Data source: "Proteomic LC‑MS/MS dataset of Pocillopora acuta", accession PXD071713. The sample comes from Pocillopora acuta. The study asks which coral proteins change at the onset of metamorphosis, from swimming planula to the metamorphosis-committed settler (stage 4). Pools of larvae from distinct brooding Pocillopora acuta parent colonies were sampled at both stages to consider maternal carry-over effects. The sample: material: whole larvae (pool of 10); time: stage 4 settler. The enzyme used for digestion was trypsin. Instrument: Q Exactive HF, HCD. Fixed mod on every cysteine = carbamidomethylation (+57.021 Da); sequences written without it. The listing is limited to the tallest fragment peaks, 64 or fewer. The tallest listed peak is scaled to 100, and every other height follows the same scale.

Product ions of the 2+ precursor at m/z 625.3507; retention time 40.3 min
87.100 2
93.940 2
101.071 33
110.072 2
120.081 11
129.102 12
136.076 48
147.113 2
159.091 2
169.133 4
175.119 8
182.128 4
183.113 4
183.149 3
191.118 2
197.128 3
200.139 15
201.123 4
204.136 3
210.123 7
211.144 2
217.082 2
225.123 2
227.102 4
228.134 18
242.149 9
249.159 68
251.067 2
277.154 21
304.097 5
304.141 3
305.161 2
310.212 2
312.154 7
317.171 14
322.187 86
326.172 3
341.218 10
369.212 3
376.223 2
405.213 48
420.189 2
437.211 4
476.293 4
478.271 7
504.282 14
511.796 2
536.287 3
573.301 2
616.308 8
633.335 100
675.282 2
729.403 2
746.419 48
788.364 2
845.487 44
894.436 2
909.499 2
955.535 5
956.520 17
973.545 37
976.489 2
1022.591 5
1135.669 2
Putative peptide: YIQVIPVDFR [very strong, 99%]
Mods: none | Formula: C60H92N14O15 | Monoisotopic mass: 1248.6867 Da | Precursor mass error: +0.2 ppm | Bonds covered: 8 of 9 | Order taken from the database: Y1-I2
Explained peaks: 175.119 y1, 322.187 y2, 437.211 y3, 536.287 y4, 633.335 y5, 317.171 y5++, 746.419 y6, 845.487 y7, 973.545 y8, 277.154 b2, 405.213 b3, 504.282 b4, 305.161 y2-NH3, 420.189 y3-NH3, 616.308 y5-NH3, 955.535 y8-H2O, 956.520 y8-NH3, 478.271 y8-H2O++, 249.159 a2, 169.133 internal-PV-CO, 183.149 internal-IP-CO, 197.128 internal-PV, 200.139 internal-QV-CO, 211.144 internal-IP, 228.134 internal-QV, 242.149 internal-IQ, 310.212 internal-VIP, 312.154 internal-PVD, 341.218 internal-IQV, 101.071 Q immonium, 120.081 F immonium, 136.076 Y immonium